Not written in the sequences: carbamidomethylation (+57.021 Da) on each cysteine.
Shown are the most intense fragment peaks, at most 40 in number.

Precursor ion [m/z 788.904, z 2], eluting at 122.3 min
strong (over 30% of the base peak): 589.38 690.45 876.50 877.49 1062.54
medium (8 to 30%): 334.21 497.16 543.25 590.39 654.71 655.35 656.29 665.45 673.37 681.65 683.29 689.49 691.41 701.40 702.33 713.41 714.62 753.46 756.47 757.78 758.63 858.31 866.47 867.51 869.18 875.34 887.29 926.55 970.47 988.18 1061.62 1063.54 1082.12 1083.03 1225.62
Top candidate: SYTYWWTPEVIK[Label:2H(4)]
How sure: probable, 90%
Alternative assignments: none close
Modifications: a SILAC label on K12; Formula: C78H101[2H]4N15O20; Backbone bonds with an ion: 5 of 11; Protein match: Polyphosphoinositide phosphatase (FIG4, Q92562); Position in protein: 630-641; Taxon: Homo sapiens; Neutral mass: 1575.793 Da
Marked peaks:
y5: 589.38
y6: 690.45
y7: 876.50
y8: 1062.54
y9: 1225.62
b5: 701.40
b6: 887.29
b3-H2O: 334.21
b4-H2O: 497.16
b5-H2O: 683.29
b7-H2O: 970.47
y6-NH3 or a5: 673.37
y5 13C: 590.39
y6 13C: 691.41
b5 13C: 702.33
y7 13C: 877.49
y8 13C: 1063.54

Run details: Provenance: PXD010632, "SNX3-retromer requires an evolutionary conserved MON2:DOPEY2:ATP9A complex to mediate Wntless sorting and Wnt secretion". The sample was obtained from Homo sapiens. The sample: strain: RPE-1; material: cell lysate; extract: GFP nanotrap immunoprecipitation; silac channels: GFP (light), GFP-SNX3 (medium), GFP-SNX12 (heavy). Proteins were digested with trypsin. Run on LTQ Orbitrap Velos, fragmented with CID. Fragment m/z values are accurate only to about 0.5.